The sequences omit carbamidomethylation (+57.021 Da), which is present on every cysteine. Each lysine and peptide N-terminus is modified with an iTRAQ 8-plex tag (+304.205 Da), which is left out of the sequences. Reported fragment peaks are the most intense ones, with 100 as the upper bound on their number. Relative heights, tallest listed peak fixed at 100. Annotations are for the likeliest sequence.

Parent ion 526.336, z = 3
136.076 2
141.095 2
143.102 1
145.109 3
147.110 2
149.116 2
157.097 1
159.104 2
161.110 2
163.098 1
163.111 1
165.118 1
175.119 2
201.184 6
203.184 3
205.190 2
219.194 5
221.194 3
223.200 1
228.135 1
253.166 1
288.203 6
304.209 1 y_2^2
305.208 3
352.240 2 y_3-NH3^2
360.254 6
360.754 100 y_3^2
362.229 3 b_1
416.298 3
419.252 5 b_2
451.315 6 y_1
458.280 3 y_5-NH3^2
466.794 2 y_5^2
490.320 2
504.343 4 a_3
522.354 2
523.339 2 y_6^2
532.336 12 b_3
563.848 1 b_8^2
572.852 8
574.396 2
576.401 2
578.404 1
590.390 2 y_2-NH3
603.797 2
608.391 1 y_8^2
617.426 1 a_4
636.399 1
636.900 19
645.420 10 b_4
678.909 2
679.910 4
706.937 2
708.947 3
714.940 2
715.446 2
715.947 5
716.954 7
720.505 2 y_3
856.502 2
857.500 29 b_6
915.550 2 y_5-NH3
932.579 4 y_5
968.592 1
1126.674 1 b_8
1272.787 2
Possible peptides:
- GGILPDIRK (prob. 0.99)
Mods: only the fixed ones | Calculated mass: 1575.9922 Da | Backbone bonds with an ion: 7 of 8 | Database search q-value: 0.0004 | Protein's organism: Phaeodactylum tricornutum | Observed mass: 1575.986 Da | Order taken from the database: P5-D6

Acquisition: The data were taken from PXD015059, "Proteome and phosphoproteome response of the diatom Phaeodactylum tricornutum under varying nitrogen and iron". The sample under study is from Phaeodactylum tricornutum. The digestion used trypsin. MS used: LTQ Orbitrap Velos.